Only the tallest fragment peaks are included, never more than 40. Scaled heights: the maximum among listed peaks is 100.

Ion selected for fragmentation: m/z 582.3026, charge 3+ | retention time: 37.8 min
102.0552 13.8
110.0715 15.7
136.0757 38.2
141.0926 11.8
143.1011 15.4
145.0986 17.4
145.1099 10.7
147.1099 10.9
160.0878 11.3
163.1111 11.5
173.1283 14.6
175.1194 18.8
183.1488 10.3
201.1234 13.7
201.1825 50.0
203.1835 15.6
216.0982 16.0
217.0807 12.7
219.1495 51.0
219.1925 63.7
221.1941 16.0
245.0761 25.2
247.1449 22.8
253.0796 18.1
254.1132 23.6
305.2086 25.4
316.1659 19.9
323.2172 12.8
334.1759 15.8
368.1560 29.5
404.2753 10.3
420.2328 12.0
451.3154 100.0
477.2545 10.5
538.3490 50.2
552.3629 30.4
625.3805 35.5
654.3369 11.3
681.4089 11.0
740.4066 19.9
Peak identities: 451.3154 is y_1, 538.3490 is y_2, 625.3805 is y_3, 740.4066 is y_4, 247.1449 is b_2, 334.1759 is b_3, 316.1659 is b_3-18, 219.1495 is a_2, 102.0552 is immonium E
Interpretation: VFSLTNVDEDSSK[iTRAQ8plex], 0.99
Calculated monoisotopic mass: 1743.8834 Da
Precursor mass error: +1.5 ppm
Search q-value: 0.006
Precursor neutral mass: 1743.886 Da
Order not shown by the fragments: V1-F2, L4-E9

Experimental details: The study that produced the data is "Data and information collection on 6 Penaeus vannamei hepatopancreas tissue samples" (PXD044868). Biological source: Penaeus vannamei. Recorded for this sample: material: hepatopancreas; treatment: white spot syndrome virus infection; time: 12 h post infection. The enzyme used for digestion was trypsin. The measurements were made on Q Exactive HF.